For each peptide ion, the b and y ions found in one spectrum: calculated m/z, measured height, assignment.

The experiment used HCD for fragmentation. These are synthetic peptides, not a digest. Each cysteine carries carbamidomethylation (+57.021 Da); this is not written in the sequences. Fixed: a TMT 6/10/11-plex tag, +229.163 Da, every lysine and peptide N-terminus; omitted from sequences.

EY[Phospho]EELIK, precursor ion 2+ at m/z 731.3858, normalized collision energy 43
359.213 (I=519) b1
376.276 (I=999) y1
489.360 (I=380) y2
602.242 (I=180) b2
602.444 (I=260) y3
731.285 (I=170) b3
731.486 (I=50) y4
860.328 (I=589) b4
860.529 (I=60) y5
973.412 (I=350) b5
1086.496 (I=140) b6
1103.559 (I=60) y6

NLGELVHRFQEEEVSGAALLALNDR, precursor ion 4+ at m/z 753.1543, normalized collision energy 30
175.119 (I=152) y1
290.146 (I=43) y2
351.201 (I=43) y6²⁺
404.189 (I=174) y3
407.743 (I=22) y7²⁺
517.273 (I=434) y4
518.286 (I=109) b11³⁺
561.300 (I=87) b12³⁺
574.841 (I=22) b8²⁺
588.310 (I=999) y5
604.314 (I=630) b13³⁺
637.337 (I=369) b14³⁺
643.361 (I=43) b4
666.348 (I=217) b15³⁺
673.348 (I=22) y18³⁺
685.355 (I=521) b16³⁺
701.394 (I=912) y6
709.034 (I=782) b17³⁺
712.404 (I=65) b10²⁺
732.713 (I=543) b18³⁺
756.445 (I=65) b5
770.408 (I=130) b19³⁺
776.925 (I=87) b11²⁺
814.478 (I=434) y7
841.447 (I=130) b12²⁺
855.514 (I=43) b6
885.515 (I=326) y8
905.968 (I=652) b13²⁺
955.502 (I=348) b14²⁺
999.018 (I=130) b15²⁺
1013.574 (I=195) y10
1027.529 (I=282) b16²⁺
1063.047 (I=369) b17²⁺
1098.566 (I=695) b18²⁺
1100.606 (I=217) y11
1155.108 (I=217) b19²⁺

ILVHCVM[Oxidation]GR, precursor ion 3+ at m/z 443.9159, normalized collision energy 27
175.119 (I=60) y1
232.140 (I=40) y2
319.641 (I=100) y5²⁺
343.254 (I=90) b1
346.736 (I=509) b4²⁺
379.176 (I=120) y3
388.171 (I=380) y6²⁺
426.752 (I=320) b5²⁺
437.705 (I=20) y7²⁺
456.338 (I=400) b2
476.286 (I=90) b6²⁺
478.244 (I=230) y4
494.247 (I=20) y8²⁺
549.804 (I=50) b7²⁺
555.407 (I=999) b3
578.314 (I=20) b8²⁺
638.275 (I=480) y5
692.466 (I=110) b4
775.334 (I=50) y6

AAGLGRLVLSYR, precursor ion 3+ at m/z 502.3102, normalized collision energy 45
175.119 (I=999) y1
301.207 (I=300) b1
338.182 (I=130) y2
372.244 (I=290) b2
378.240 (I=390) b6²⁺
425.214 (I=260) y3
429.266 (I=879) b3
434.782 (I=140) b7²⁺
482.290 (I=30) y8²⁺
484.316 (I=230) b8²⁺
538.298 (I=460) y4
538.832 (I=30) y9²⁺
540.858 (I=100) b9²⁺
542.350 (I=360) b4
584.374 (I=50) b10²⁺
599.371 (I=230) b5
602.862 (I=50) y11²⁺
637.367 (I=380) y5
750.451 (I=330) y6
967.625 (I=60) b8

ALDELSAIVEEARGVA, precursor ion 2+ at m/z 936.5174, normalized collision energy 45
189.123 (I=20) y2
246.145 (I=10) y3
301.207 (I=999) b1
402.246 (I=230) y4
414.291 (I=280) b2
473.283 (I=529) y5
529.318 (I=979) b3
602.326 (I=180) y6
658.361 (I=549) b4
731.368 (I=40) y7
771.445 (I=200) b5
813.949 (I=10) b13²⁺
858.477 (I=300) b6
929.514 (I=310) b7
943.521 (I=50) y9
1014.558 (I=70) y10
1042.598 (I=90) b8
1101.590 (I=60) y11
1141.667 (I=20) b9
1214.674 (I=60) y12
1270.709 (I=10) b10
1343.717 (I=100) y13
1458.743 (I=30) y14
1571.828 (I=20) y15

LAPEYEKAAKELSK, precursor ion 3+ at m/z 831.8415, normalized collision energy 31
343.254 (I=460) b1
376.276 (I=320) y1
414.291 (I=999) b2
463.308 (I=130) y2
531.850 (I=50) y5²⁺
567.368 (I=40) y6²⁺
576.392 (I=160) y3
602.887 (I=90) y7²⁺
640.387 (I=100) b4
645.379 (I=110) b7²⁺
680.897 (I=80) b8²⁺
705.434 (I=90) y4
716.416 (I=90) b9²⁺
781.516 (I=250) y8²⁺
803.450 (I=120) b5
846.037 (I=50) y9²⁺
895.045 (I=100) b10²⁺
927.569 (I=110) y10²⁺
932.493 (I=80) b6
959.566 (I=110) b11²⁺
992.090 (I=30) y11²⁺
1016.108 (I=70) b12²⁺
1040.616 (I=709) y12²⁺
1059.624 (I=40) b13²⁺
1062.692 (I=50) y5
1076.135 (I=370) y13²⁺

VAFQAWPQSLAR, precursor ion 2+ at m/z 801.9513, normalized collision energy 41
175.119 (I=779) y1
246.156 (I=130) y2
329.239 (I=999) b1
359.240 (I=90) y3
400.276 (I=879) b2
446.272 (I=140) y4
547.344 (I=529) b3
574.331 (I=40) y5
671.383 (I=589) y6
675.403 (I=969) b4
746.440 (I=999) b5
857.463 (I=200) y7
928.500 (I=240) y8
932.519 (I=240) b6
1056.558 (I=120) y9
1203.627 (I=170) y10
1274.664 (I=330) y11

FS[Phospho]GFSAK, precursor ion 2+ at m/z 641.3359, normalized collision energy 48
376.276 (I=999) y1
377.239 (I=749) b1
447.313 (I=589) y2
534.345 (I=569) y3
681.413 (I=120) y4
738.435 (I=170) y5

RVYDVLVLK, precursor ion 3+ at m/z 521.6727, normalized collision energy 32
193.639 (I=10) b1²⁺
245.184 (I=20) y2²⁺
294.718 (I=10) y3²⁺
324.705 (I=10) b3²⁺
376.276 (I=300) y1
382.219 (I=999) b4²⁺
431.753 (I=210) b5²⁺
488.295 (I=490) b6²⁺
489.360 (I=529) y2
537.829 (I=340) b7²⁺
588.428 (I=270) y3
594.371 (I=60) b8²⁺
701.512 (I=80) y4
763.430 (I=50) b4
800.581 (I=140) y5
862.498 (I=50) b5
975.582 (I=60) b6
1074.651 (I=20) b7

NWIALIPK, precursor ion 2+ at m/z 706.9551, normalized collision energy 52
344.213 (I=999) b1
376.276 (I=230) y1
473.328 (I=529) y2
530.292 (I=509) b2
586.413 (I=20) y3
643.377 (I=310) b3
714.414 (I=260) b4
827.498 (I=30) b5

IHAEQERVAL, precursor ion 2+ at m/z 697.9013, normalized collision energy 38
132.102 (I=40) y1
203.139 (I=70) y2
302.207 (I=20) y3
343.254 (I=999) b1
404.729 (I=210) b5²⁺
458.309 (I=320) y4
469.251 (I=180) b6²⁺
480.313 (I=440) b2
526.778 (I=250) y9²⁺
547.301 (I=519) b7²⁺
551.350 (I=190) b3
587.351 (I=80) y5
596.835 (I=100) b8²⁺
632.354 (I=140) b9²⁺
680.393 (I=290) b4
715.410 (I=300) y6
808.451 (I=110) b5
844.452 (I=200) y7
915.489 (I=390) y8
937.494 (I=140) b6
1052.548 (I=859) y9

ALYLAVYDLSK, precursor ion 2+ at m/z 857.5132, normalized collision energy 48
301.207 (I=999) b1
376.276 (I=170) y1
414.291 (I=769) b2
463.308 (I=140) y2
576.392 (I=120) y3
577.355 (I=500) b3
690.439 (I=230) b4
761.476 (I=130) b5
854.482 (I=20) y5
860.544 (I=20) b6
1024.588 (I=10) y7

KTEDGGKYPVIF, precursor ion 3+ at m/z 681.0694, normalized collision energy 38
166.086 (I=104) y1
279.170 (I=182) y2
294.218 (I=104) b1²⁺
344.742 (I=65) b2²⁺
409.263 (I=182) b3²⁺
466.776 (I=999) b4²⁺
475.292 (I=52) y4
495.287 (I=39) b5²⁺
555.331 (I=571) y8²⁺
587.428 (I=104) b1
638.355 (I=39) y5
702.427 (I=272) b7²⁺
783.958 (I=259) b8²⁺
817.518 (I=26) b3
832.485 (I=104) b9²⁺
882.019 (I=117) b10²⁺
932.545 (I=130) b4
1046.588 (I=26) b6
1109.656 (I=52) y8
1224.683 (I=13) y9

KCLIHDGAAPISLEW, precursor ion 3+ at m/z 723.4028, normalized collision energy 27
205.097 (I=220) y1
334.140 (I=100) y2
447.224 (I=20) y3
487.317 (I=10) b4²⁺
534.256 (I=20) y4
555.847 (I=40) b5²⁺
613.360 (I=130) b6²⁺
641.871 (I=30) b7²⁺
677.389 (I=200) b8²⁺
712.908 (I=999) b9²⁺
744.393 (I=60) y6
761.434 (I=50) b10²⁺
817.976 (I=280) b11²⁺
861.492 (I=240) b12²⁺
918.034 (I=110) b13²⁺
973.627 (I=10) b4
982.556 (I=270) b14²⁺
1424.808 (I=20) b9